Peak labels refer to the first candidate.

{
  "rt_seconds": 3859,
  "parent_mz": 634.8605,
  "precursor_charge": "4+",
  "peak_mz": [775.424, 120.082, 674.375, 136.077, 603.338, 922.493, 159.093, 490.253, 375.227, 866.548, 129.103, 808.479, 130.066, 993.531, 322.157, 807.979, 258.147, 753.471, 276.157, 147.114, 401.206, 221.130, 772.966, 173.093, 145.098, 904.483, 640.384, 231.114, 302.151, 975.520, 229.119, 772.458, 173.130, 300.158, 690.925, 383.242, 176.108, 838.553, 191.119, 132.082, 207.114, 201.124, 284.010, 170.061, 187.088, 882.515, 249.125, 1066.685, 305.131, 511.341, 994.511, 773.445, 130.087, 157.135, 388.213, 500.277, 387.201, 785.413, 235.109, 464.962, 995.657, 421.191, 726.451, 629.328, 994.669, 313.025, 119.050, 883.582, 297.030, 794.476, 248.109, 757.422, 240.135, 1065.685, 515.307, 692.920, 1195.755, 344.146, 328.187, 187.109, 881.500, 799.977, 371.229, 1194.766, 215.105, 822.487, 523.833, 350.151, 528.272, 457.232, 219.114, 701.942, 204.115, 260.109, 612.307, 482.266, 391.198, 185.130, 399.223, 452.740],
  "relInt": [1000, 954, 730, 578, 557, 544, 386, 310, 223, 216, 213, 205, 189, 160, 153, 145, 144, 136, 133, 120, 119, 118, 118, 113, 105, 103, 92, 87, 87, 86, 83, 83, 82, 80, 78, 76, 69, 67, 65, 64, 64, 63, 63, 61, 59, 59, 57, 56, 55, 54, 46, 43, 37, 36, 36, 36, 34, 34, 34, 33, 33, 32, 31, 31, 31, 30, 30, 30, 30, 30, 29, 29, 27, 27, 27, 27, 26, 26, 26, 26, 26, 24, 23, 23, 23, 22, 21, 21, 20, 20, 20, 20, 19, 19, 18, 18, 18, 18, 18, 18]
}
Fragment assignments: 147.114 y1 | 276.157 y2 | 375.227 y3 | 490.253 y4 | 603.338 y5 | 674.375 y6 | 775.424 y7 | 388.213 y7++ | 922.493 y8 | 993.531 y9 | 383.242 b3 | 511.341 b4 | 640.384 b5 | 753.471 b6 | 866.548 b7 | 1194.766 b10 | 690.925 b11++ | 772.458 b12++ | 515.307 b12+++ | 807.979 b13++ | 129.103 y1-H2O | 130.087 y1-NH3 | 258.147 y2-H2O | 904.483 y8-H2O | 452.740 y8-H2O++ | 975.520 y9-H2O | 838.553 a7 | 145.098 internal-TA-CO | 157.135 internal-AL-CO | 173.093 internal-TA | 173.130 internal-SI-CO | 185.130 internal-AL | 187.109 internal-DV-CO | 191.119 internal-AF-CO | 201.124 internal-SI | 207.114 internal-YA-CO | 215.105 internal-DV | 219.114 internal-AF | 221.130 internal-FT-CO | 229.119 internal-LD | 231.114 internal-FT-H2O | 235.109 internal-YA | 249.125 internal-FT | 300.158 internal-ALD | 322.157 internal-WY-CO | 328.187 internal-LDV | 344.146 internal-DVE | 350.151 internal-WY | 371.229 internal-KEL | 391.198 internal-AFTA | 399.223 internal-ALDV | 401.206 internal-TALD | 421.191 internal-WYA | 457.232 internal-LDVE | 120.082 Imm-F | 136.077 Imm-Y | 159.093 Imm-W | 772.966 b12++ M+1 | 808.479 b13++ M+1
Rank 1: (+42.01)-ALRKELLKSIWYAFTALDVEK
Estimated confidence: 0.99
Modifications: acetylation on the N-terminus; Calculated mass: 2535.4101 Da; Backbone bonds with an ion: 16 of 20; Protein match: Differentially expressed in FDCP 6 homolog (DEF6, Q9H4E7); Location: 2-22; Taxon: Homo sapiens

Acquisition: Sample organism: Homo sapiens. Digestion protease: trypsin. MS/MS fragmentation: HCD.